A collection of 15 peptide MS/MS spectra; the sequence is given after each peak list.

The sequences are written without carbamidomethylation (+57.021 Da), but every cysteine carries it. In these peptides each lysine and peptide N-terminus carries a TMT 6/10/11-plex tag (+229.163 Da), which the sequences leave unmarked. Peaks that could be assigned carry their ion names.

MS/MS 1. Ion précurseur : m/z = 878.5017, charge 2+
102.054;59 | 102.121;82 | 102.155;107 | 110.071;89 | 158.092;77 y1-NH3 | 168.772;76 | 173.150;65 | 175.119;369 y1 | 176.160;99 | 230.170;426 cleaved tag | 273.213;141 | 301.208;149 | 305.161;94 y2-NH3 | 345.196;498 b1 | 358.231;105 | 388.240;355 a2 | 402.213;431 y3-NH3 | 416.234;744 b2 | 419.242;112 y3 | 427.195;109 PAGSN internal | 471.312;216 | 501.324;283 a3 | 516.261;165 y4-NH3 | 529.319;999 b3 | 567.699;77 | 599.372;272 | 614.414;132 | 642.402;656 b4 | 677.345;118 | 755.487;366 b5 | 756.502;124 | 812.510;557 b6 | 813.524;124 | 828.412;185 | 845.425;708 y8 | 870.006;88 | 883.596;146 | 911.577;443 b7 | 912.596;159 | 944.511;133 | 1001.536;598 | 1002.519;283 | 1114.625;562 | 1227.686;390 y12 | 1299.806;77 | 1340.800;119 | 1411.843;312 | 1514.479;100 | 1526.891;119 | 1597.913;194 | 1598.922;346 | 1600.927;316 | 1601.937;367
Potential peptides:
#1 DALLLGVPAGSNPFR, 0.99
Theoretical neutral mass: 1754.9882 Da; Protein match: Guanine nucleotide-binding protein subunit gamma (Gng10, Q3KRE3)

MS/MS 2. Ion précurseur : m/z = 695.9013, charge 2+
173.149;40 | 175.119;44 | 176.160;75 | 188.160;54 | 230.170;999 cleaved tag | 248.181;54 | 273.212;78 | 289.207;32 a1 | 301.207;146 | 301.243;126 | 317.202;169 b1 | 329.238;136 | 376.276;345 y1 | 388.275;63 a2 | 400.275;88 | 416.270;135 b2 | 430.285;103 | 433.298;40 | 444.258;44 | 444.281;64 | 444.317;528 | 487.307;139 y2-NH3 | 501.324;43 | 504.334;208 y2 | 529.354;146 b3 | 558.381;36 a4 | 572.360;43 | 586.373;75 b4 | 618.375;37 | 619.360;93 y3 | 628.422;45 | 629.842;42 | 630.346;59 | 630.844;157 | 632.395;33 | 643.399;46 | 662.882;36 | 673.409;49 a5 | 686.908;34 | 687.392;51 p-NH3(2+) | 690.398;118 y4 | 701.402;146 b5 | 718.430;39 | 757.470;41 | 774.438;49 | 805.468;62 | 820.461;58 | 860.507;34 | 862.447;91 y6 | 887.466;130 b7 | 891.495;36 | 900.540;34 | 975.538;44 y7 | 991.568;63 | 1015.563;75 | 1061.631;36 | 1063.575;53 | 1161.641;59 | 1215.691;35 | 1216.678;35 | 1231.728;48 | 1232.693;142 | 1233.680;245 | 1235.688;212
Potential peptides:
#1 SVLGDADQK, 0.99
Theoretical neutral mass: 1389.7869 Da; Protein match: Alanine--tRNA ligase, cytoplasmic (Aars1, P50475)

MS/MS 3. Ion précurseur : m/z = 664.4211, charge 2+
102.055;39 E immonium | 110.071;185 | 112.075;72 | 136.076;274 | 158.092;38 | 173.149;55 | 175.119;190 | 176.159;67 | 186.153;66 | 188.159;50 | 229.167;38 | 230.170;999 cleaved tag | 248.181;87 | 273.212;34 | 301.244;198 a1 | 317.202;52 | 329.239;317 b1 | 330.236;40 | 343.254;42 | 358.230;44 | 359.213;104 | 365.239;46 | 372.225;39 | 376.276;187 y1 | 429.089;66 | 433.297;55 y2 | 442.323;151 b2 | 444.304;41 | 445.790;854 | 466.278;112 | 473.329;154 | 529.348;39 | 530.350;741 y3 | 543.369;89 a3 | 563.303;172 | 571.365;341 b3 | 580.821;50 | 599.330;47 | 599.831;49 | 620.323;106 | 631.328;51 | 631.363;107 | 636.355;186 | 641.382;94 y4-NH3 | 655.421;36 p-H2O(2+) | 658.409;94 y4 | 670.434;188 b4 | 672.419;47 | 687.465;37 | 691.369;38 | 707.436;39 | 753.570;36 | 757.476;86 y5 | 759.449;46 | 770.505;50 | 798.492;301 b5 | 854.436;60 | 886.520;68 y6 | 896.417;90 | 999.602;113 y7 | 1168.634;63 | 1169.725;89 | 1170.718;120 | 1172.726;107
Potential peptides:
#1 VLEVQPGK, 0.99
Theoretical neutral mass: 1326.8277 Da

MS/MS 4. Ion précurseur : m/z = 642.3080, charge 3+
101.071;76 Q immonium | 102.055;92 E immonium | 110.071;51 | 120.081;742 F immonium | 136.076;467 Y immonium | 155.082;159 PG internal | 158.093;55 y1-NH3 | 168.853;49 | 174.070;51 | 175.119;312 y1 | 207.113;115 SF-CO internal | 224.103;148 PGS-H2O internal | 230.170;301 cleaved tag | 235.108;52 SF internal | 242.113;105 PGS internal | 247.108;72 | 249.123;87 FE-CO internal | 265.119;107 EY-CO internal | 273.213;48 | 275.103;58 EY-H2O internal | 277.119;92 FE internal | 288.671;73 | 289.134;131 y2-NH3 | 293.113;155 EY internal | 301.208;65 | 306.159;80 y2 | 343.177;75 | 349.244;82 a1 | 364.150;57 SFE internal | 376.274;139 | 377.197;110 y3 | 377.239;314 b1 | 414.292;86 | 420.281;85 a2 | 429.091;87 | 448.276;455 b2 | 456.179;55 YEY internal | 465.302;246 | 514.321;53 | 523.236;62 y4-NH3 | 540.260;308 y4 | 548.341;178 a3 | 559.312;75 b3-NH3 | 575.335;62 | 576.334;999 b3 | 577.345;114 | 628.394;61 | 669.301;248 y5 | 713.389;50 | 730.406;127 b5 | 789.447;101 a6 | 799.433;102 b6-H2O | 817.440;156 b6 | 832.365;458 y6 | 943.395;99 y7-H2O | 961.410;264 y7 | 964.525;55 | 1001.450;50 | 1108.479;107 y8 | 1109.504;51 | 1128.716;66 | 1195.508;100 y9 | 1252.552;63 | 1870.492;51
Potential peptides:
#1 FAQPGSFEYEYAMR, 0.99
Theoretical neutral mass: 1923.9028 Da

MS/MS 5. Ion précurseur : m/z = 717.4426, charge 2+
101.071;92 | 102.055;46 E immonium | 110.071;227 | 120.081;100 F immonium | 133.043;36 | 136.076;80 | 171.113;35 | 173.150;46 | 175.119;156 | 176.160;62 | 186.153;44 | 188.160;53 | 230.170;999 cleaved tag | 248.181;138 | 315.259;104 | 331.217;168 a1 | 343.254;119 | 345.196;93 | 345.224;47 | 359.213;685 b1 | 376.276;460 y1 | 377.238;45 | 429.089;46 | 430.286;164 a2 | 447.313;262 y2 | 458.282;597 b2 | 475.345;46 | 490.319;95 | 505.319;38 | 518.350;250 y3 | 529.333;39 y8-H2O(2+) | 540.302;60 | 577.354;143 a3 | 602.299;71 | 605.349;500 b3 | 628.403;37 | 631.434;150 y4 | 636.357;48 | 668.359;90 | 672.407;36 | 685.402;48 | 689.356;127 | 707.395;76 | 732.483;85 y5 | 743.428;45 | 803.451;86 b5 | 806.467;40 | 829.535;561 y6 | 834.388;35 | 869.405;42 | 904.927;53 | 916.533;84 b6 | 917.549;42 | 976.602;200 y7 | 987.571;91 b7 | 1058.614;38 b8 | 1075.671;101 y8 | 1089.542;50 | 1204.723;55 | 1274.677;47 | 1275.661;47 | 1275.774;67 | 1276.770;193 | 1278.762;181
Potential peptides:
#1 EVFPTLAAK, 0.99
Theoretical neutral mass: 1432.8695 Da; Protein match: Programmed cell death 6-interacting protein (Pdcd6ip, Q9QZA2)

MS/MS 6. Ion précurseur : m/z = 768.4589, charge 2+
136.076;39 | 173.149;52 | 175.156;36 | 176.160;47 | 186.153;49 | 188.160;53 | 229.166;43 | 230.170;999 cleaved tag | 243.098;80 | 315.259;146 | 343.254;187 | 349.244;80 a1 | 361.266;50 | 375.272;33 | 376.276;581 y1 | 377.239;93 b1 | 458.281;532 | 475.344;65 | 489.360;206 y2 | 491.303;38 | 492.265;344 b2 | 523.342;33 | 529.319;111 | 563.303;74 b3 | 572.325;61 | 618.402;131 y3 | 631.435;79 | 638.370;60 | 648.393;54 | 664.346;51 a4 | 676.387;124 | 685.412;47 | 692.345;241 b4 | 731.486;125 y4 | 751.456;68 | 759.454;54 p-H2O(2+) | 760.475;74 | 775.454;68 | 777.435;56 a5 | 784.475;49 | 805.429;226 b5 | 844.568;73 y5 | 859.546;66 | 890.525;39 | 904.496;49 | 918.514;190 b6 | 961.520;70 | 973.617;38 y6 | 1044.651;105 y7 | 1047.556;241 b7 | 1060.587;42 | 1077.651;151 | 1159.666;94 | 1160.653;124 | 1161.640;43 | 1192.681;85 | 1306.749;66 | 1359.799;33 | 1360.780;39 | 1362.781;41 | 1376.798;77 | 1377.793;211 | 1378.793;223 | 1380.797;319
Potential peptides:
#1 FDAELLEIK, 0.99
Theoretical neutral mass: 1534.9012 Da; Protein match: RWD domain-containing protein 1 (Rwdd1, Q99ND9)

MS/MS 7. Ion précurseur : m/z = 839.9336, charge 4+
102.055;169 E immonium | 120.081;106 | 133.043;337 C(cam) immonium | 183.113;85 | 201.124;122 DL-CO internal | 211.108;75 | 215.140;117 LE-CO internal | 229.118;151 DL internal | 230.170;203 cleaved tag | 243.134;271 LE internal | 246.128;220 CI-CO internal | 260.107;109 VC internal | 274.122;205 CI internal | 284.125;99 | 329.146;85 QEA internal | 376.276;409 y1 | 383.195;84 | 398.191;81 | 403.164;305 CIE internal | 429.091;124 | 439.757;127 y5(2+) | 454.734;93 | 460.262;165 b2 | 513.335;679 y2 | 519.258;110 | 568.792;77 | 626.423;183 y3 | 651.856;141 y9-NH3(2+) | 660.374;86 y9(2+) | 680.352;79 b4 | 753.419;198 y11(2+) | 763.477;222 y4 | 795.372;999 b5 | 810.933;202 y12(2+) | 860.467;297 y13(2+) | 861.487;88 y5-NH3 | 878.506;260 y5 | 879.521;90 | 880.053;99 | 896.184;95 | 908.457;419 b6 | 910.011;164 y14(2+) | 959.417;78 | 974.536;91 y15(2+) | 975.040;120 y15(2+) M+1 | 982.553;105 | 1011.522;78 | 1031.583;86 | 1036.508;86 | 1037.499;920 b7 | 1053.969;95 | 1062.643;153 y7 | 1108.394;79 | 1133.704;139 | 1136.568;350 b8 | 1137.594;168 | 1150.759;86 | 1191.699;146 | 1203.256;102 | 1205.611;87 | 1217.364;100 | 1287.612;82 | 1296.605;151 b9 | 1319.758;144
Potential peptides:
#1 TEYGDLEVCIEVVDSVQEAIDHIHK, 0.99
Theoretical neutral mass: 3355.7012 Da; Protein match: Delta-1-pyrroline-5-carboxylate synthase (Aldh18a1, A0A8I6AAN3)

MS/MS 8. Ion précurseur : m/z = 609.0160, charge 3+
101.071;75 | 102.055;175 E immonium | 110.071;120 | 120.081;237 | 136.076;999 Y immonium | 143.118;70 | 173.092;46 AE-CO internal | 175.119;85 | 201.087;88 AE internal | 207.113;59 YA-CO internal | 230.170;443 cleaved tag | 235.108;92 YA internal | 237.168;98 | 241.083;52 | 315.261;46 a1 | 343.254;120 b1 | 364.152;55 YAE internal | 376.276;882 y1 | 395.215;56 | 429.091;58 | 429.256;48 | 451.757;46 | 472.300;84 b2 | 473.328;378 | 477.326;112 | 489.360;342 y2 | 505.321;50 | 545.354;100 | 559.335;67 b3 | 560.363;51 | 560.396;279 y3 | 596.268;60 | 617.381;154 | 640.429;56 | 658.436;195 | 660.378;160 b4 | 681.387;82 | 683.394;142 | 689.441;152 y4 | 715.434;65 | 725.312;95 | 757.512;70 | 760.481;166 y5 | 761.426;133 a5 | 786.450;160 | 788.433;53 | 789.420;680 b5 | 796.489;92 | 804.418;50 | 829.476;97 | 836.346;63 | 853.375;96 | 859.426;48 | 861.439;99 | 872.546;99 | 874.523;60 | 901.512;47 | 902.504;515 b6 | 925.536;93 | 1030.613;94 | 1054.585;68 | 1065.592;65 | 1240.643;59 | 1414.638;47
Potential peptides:
#1 LESTELYAEAIK, 0.99
Theoretical neutral mass: 1824.0286 Da

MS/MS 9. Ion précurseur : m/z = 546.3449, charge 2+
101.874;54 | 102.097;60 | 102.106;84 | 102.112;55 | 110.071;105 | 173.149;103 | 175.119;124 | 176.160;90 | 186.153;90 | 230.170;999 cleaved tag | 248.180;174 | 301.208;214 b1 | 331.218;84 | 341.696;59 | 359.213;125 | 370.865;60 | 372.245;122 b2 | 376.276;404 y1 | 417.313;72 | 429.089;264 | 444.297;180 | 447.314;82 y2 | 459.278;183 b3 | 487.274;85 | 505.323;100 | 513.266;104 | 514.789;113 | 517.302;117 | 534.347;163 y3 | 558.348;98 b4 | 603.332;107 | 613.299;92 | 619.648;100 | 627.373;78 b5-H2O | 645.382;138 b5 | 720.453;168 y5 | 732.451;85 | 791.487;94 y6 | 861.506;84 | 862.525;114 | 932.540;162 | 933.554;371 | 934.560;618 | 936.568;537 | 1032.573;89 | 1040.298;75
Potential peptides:
#1 AASVSAK, 0.99
Theoretical neutral mass: 1090.6752 Da

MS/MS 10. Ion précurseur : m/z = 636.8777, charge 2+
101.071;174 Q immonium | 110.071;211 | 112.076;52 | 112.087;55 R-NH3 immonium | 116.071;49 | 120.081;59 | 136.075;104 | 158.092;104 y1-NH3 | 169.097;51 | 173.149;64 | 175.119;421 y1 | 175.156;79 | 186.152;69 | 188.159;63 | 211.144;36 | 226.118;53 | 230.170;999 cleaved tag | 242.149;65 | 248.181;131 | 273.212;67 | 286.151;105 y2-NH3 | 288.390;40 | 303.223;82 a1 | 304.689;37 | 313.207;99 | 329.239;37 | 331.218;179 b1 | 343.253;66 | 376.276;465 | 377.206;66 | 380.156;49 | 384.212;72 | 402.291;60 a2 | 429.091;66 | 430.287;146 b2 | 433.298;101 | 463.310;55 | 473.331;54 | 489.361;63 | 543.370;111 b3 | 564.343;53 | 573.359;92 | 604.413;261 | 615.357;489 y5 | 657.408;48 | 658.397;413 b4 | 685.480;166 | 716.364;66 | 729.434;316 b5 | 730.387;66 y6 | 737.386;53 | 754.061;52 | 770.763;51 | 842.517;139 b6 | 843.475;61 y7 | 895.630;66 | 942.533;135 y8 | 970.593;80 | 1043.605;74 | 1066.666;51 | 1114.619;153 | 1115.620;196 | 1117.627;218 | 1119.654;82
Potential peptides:
#1 TVLDALQQR, 0.99
Theoretical neutral mass: 1271.7400 Da; Protein match: Coiled-coil and C2 domain-containing protein 1B (Cc2d1b, Q5FVK6)

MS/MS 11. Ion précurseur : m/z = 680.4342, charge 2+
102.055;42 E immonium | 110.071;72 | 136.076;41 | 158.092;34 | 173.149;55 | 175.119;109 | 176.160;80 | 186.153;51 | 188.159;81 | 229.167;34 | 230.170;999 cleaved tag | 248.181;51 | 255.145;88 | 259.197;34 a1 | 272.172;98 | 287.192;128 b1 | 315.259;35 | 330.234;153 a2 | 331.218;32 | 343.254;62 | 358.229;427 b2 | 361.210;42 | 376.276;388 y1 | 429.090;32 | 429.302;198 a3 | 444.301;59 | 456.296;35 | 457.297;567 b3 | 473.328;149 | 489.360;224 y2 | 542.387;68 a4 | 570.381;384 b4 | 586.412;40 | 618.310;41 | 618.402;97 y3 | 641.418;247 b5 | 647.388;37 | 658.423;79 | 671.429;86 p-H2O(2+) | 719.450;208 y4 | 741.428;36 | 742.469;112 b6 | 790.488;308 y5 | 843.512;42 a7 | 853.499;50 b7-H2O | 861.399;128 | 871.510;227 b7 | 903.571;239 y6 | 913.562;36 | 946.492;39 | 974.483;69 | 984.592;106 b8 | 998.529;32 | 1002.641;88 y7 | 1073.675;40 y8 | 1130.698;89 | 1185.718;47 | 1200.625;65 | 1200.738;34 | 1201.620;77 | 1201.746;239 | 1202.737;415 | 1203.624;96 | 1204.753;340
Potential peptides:
#1 GAVIATELK, 0.99
Theoretical neutral mass: 1358.8539 Da

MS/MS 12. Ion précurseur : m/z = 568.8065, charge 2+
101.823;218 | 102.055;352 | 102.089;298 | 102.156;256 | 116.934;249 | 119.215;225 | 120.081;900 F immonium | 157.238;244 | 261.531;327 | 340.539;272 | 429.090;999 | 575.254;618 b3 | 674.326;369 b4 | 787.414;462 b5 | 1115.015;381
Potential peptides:
#1 DDDVLFAL, 0.90
Theoretical neutral mass: 1135.5964 Da; Protein match: Target of myb1 homolog (Chicken) (Tom1, Q5XI21)

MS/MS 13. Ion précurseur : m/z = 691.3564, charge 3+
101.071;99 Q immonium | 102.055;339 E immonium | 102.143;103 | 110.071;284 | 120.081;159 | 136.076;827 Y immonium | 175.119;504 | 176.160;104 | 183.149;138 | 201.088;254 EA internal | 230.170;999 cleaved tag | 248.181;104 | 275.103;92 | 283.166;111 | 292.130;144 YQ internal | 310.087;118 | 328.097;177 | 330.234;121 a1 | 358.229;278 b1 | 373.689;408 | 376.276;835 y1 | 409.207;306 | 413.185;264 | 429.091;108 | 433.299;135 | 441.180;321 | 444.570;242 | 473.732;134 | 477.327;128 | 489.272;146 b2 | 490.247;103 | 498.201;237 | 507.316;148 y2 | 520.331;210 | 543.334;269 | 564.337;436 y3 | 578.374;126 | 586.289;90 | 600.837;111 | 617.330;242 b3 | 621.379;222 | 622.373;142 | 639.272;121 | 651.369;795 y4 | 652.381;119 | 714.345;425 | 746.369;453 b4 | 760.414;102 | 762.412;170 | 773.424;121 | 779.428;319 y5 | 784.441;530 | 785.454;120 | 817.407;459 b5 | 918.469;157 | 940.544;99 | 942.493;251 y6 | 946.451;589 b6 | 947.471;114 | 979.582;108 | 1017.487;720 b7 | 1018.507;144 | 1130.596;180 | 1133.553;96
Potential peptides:
#1 QMQEAEAIYQSGMK, 0.99
Theoretical neutral mass: 2071.0484 Da

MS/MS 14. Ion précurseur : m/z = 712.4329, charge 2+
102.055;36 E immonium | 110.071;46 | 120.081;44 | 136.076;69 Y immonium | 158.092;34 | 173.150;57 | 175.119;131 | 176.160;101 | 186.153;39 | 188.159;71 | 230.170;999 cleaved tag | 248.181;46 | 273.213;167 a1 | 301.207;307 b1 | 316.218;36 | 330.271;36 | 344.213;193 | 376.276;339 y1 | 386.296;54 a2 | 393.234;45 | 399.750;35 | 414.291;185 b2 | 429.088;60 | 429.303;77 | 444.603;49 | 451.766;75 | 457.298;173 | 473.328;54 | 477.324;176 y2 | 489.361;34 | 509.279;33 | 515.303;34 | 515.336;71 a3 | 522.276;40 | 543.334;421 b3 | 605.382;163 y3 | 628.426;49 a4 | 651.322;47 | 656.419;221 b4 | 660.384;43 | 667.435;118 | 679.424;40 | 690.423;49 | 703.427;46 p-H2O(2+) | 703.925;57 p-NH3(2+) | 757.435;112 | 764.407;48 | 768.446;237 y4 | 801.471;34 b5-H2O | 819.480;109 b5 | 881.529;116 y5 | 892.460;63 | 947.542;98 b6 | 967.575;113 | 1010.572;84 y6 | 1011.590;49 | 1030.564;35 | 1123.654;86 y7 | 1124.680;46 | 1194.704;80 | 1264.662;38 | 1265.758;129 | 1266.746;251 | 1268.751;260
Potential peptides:
#1 ALEIYQTK, 0.99
Theoretical neutral mass: 1422.8488 Da

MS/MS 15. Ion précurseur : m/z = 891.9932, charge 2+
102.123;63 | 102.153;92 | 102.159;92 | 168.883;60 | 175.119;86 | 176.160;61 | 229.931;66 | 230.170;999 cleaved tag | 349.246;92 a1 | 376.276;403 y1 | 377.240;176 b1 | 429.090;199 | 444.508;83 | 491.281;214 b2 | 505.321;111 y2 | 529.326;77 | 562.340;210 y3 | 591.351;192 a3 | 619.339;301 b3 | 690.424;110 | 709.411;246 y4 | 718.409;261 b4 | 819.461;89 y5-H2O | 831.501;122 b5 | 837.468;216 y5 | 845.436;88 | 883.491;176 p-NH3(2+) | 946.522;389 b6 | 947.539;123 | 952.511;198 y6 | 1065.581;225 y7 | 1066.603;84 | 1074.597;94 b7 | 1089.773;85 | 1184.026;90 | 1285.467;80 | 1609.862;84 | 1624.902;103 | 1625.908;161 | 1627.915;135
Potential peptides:
#1 FNQVLDQFGEK, 0.99
Theoretical neutral mass: 1781.9718 Da; Protein match: 26S proteasome non-ATPase regulatory subunit 3 (Psmd3, A6HIT6)

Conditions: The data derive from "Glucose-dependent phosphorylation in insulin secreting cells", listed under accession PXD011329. Derived from Rattus norvegicus. The study asks how glucose stimulation changes protein phosphorylation and kinase activity over time in insulin-secreting rat beta-cells. INS-1E cells were exposed to high glucose (16.7 mM) or kept at low glucose (2.5 mM) for 5, 30 and 60 min. Samples were TMT10plex-multiplexed, so each run holds several conditions, and both phospho-enriched and non-enriched fractions were analysed. RIPA lysis, TCEP reduction, iodoacetamide alkylation, methanol/chloroform precipitation, trypsin/LysC digestion, TMT10plex labelling and pooling, TiO2 phosphopeptide enrichment; nano RP-LC MS/MS on an LTQ Orbitrap Elite with C18 PepMap columns. Proteins were subjected to digestion with trypsin. Acquisition was done on LTQ Orbitrap Elite.